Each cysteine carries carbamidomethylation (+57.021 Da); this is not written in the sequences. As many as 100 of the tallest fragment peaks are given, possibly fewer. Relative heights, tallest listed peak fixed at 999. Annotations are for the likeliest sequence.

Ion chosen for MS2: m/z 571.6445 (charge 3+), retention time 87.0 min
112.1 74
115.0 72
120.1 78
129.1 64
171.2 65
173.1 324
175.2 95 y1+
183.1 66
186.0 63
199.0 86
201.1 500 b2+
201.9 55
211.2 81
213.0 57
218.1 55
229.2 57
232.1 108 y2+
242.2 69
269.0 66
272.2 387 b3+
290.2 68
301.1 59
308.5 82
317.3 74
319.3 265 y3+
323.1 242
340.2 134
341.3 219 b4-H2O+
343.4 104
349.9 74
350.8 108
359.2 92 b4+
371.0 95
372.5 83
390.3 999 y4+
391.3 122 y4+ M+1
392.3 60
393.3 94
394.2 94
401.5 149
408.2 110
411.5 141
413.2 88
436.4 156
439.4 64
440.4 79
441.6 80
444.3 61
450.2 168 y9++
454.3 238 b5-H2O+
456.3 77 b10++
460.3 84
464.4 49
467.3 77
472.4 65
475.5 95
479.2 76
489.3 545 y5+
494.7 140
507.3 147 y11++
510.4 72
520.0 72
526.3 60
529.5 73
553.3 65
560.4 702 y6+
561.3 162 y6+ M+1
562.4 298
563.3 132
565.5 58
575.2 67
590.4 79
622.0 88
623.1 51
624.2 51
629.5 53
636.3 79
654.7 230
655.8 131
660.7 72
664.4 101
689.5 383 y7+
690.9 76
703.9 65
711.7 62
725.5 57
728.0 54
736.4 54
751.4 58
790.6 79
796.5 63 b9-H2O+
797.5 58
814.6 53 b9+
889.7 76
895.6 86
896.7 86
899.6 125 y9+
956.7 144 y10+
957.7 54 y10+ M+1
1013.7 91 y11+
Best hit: SLASIVEGGPLEAVASGR
Estimated confidence: near certain
Formula: C73H125N21O26
Theoretical neutral mass: 1711.9105 Da
Share of listed intensity explained: 46%
Bond coverage: 14 of 17
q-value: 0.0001
From protein: Uncharacterized protein (TK0001_0789, A0A2N9AJ76)
Order not shown by the fragments: S1-L2, I5-E7

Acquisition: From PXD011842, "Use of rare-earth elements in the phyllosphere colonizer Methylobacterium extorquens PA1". The biological source of the sample is Methylorubrum extorquens PA1. Sample details: strain: PA1; material: bacterial cells. Enzyme: trypsin. MS2 spectra: HCD, acquired on Orbitrap Fusion. The fragment scans are low resolution (about ±0.5 m/z).